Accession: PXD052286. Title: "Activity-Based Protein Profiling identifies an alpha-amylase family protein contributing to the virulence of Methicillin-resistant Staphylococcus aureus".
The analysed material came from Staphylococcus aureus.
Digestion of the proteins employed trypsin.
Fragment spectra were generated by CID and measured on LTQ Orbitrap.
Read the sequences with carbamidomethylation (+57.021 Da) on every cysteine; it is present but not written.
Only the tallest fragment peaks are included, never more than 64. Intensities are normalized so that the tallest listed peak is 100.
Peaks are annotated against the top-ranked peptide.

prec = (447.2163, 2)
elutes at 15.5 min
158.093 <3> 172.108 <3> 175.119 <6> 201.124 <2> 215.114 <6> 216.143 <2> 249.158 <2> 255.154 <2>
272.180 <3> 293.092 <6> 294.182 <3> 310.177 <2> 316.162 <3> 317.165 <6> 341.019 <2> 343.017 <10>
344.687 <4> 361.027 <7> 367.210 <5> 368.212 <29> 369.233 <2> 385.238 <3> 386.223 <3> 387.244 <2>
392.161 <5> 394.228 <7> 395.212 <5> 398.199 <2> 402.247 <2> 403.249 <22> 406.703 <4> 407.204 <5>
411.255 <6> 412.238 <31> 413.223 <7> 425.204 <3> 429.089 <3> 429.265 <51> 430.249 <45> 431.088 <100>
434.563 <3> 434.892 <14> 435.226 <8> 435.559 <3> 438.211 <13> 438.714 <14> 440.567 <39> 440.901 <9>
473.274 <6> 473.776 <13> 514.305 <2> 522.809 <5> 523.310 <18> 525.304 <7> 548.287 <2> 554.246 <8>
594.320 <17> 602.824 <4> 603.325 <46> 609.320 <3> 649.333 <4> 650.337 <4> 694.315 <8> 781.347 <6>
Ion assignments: 310.177 (y(2)), 425.204 (y(3)), 554.246 (y(4)), 438.211 (prec-H2O^2)
Peptide call: EPIEDYK
Certainty: 90%
Precursor error: +0.3 ppm | Source protein: GTPase Obg (obg, Q99TK9) | Position in protein: 253-259 | Measured neutral mass: 892.418 Da